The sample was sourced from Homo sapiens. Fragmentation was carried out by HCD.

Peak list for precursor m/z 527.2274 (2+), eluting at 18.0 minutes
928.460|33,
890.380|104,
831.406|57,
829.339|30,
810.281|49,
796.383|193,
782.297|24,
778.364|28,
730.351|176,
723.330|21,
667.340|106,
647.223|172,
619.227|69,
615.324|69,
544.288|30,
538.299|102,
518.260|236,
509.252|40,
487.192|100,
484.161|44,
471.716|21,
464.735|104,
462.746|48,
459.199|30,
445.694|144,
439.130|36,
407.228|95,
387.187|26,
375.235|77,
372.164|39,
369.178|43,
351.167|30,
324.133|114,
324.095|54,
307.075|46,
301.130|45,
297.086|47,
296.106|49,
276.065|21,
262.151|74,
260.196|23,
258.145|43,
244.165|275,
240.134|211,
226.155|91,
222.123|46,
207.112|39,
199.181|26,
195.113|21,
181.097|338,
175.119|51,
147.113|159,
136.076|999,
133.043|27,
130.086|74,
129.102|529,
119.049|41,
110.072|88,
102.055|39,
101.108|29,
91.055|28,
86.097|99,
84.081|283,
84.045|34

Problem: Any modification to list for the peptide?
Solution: Yes. On the peptide: carbamidomethylation on C2 and deamidation on N3.

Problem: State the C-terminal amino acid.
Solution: K, that is, lysine.

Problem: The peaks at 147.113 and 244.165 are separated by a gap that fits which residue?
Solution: A residue mass of 97.053, that of proline (P), matches the observed gap of 97.052.

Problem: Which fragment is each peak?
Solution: 147.11 (y1+ +K); 244.17 (y2+ +P); 407.23 (y3+ +Y); 544.29 (y4+ +H); 615.32 (y5+ +A); 730.35 (y6+ +N[Deamidated]); 890.38 (y7+ +C[Carbamidomethyl]); 445.69 (y7++); 439.13 (b3+ +YC[Carbamidomethyl]N[Deamidated]); 647.22 (b5+ +AH); 810.28 (b6+ +Y); 129.10 (y1-H2O+); 130.09 (y1-NH3+); 226.16 (y2-H2O+); 296.11 (a2+); 619.23 (a5+); 782.30 (a6+); 276.07 (int C[Carbamidomethyl]N[Deamidated]); 301.13 (int HY); 372.16 (int AHY); 484.16 (int C[Carbamidomethyl]N[Deamidated]AH); 487.19 (int N[Deamidated]AHY); 84.08 (immonium K-NH3); 101.11 (immonium K); 110.07 (immonium H); 133.04 (immonium C(cam)); 136.08 (immonium Y)

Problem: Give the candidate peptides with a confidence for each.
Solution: YC[Carbamidomethyl]N[Deamidated]AHYPK
Estimated probability: 99%

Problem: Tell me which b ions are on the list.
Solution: b3, b5 and b6.

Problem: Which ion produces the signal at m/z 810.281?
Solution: The ion observed at m/z 810.281 is b6+. It represents the first 6 residues (YCNAHY), charge 1+.

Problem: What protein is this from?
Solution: LIM and SH3 domain protein 1 (LASP1, Q14847), residues 52 to 59.

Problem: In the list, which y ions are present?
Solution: y1, y2, y3, y4, y5, y6 and y7.